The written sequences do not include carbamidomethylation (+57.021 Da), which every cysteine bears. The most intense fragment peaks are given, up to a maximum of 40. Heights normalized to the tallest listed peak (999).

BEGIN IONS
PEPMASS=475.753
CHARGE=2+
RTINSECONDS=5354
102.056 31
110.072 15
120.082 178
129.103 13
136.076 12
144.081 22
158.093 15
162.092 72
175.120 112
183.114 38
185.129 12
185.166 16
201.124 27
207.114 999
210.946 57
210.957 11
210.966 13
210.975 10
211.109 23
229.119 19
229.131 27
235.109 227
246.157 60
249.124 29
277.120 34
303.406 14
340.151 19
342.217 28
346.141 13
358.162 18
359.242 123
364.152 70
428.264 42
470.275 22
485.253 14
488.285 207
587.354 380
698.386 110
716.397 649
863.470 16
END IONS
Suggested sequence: SFEVELAR
Probability: 0.99
Theoretical neutral mass: 949.4869 Da; Bond coverage: 7 of 7; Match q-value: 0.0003; Protein: FI04487p (Kyat, Q8SXC2); Location: 323-330; Taxon: Drosophila melanogaster; Observed mass: 949.491 Da
Peak annotations: immonium E = 102.056; immonium F = 120.082; y1-NH3+ = 158.093; y1+ = 175.120; int LA = 185.129; int EV-CO = 201.124; a2+ = 207.114; int EV-H2O = 211.109; int EV = 229.119; y2-NH3+ = 229.131; b2+ = 235.109; y2+ = 246.157; int FE-CO = 249.124; int FE = 277.120; int EVE-H2O = 340.151; y3-NH3+ = 342.217; b3-H2O+ = 346.141; int EVE = 358.162; y3+ = 359.242; b3+ = 364.152; y4-H2O+ = 470.275; y4+ = 488.285; y5+ = 587.354; y6-H2O+ = 698.386; y6+ = 716.397; y7+ = 863.470

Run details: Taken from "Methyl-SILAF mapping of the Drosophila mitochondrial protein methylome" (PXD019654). Sample origin: Drosophila melanogaster. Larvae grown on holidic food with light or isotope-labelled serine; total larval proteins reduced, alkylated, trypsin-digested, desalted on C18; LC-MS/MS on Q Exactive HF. Digestion was done with trypsin. Ions fragmented via HCD.